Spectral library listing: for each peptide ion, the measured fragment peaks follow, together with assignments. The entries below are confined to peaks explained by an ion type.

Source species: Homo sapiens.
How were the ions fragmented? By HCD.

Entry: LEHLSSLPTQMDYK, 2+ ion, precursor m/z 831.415
129.102 42 y1-H2O
130.086 7 y1-NH3
136.076 6 immonium Y
147.113 26 y1
183.150 6 int LP-CO
201.123 7 int LS
211.143 6 int LP
215.140 9 a2
223.155 10 int HL-CO
251.151 31 int HL
267.109 12 int EH
310.177 34 y2
362.184 9 b3-H2O
380.192 100 b3
465.285 9 a4
493.279 12 b4
556.245 10 y4
573.236 7 int PTQMD
580.309 10 b5
649.329 8 b6-H2O
710.358 38 y12 2+
762.423 32 b7-H2O
780.429 12 b7
882.407 76 y7
1082.521 24 y9
1169.545 79 y10
P(correct): 0.99

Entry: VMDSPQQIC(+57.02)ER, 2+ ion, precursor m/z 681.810
175.072 5 int DS-CO
175.119 27 y1
198.124 4 int PQ-CO
203.066 19 int DS
203.121 78 a2
226.118 22 int PQ
231.116 21 b2
242.150 4 int QI
247.075 9 int MD
304.161 6 y2
316.097 5 int MDS-H2O
334.106 12 int MDS
346.142 22 b3
354.177 13 int PQQ
408.194 5 y6-H2O 2+
433.175 6 b4
447.164 4 y3-NH3
457.212 14 y7-NH3 2+
464.192 28 y3
465.726 39 y7 2+
467.260 6 int PQQI
577.276 28 y4
688.310 10 y5-NH3
705.334 40 y5
816.365 14 y6-NH3
833.391 26 y6
913.414 6 y7-NH3
930.445 96 y7
1017.477 53 y8
1114.497 8 y9-H2O
1115.478 9 y9-NH3
1132.504 100 y9
1263.543 12 y10
P(correct): 0.99

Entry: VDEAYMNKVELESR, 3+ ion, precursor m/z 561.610
102.055 24 immonium E
136.076 67 immonium Y
175.119 38 y1
187.108 65 a2
215.103 77 b2
245.077 41 int DE
262.151 56 y2
316.115 46 int DEA
344.146 21 b3
391.194 16 y3
487.767 21 y8 2+
504.279 46 y4
553.288 28 y9 2+
633.321 91 y5
634.819 57 y10 2+
670.337 52 y11 2+
725.854 25 y12-H2O 2+
726.352 30 y12-NH3 2+
732.392 88 y6
734.856 59 y12 2+
783.863 21 y13-NH3 2+
792.373 100 y13 2+
860.483 36 y7
974.527 61 y8
1105.569 43 y9
P(correct): 0.99